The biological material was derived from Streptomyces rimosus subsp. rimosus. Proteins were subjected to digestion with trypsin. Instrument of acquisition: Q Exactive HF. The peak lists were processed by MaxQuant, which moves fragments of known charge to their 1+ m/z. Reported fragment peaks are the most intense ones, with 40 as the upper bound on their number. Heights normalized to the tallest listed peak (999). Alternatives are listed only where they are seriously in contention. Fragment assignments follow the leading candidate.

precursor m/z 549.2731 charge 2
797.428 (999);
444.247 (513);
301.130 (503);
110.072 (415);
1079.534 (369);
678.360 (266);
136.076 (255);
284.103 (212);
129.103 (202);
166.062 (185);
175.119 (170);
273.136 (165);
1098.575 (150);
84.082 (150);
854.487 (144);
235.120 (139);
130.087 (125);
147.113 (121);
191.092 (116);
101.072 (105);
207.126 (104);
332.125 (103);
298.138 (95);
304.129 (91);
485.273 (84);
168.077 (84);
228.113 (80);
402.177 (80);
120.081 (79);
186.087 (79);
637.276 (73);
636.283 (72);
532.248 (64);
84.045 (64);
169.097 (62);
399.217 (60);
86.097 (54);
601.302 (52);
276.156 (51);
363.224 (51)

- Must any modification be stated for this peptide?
  No modifications to list.

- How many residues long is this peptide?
  Peptide length = 10 residues.

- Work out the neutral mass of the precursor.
  M = (m/z − 1.00728) × 2 = 1096.532 Da.

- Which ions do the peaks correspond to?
  147.113 [y1 +K] | 276.156 [y2 +E] | 444.247 [y4 +PA] | 678.360 [y6 +PH] | 186.087 [b2 +QG] | 129.103 [y1-H2O] | 130.087 [y1-NH3] | 168.077 [b2-H2O] | 332.125 [b3-NH3] | 402.177 [b4-H2O] | 637.276 [b6-NH3] | 101.072 [a1] | 298.138 [internal PAE] | 84.045 [imm. E-H2O] | 84.082 [imm. K-NH3] | 110.072 [imm. H] | 136.076 [imm. Y]

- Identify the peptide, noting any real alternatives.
  QGYAPHPAEK (99%)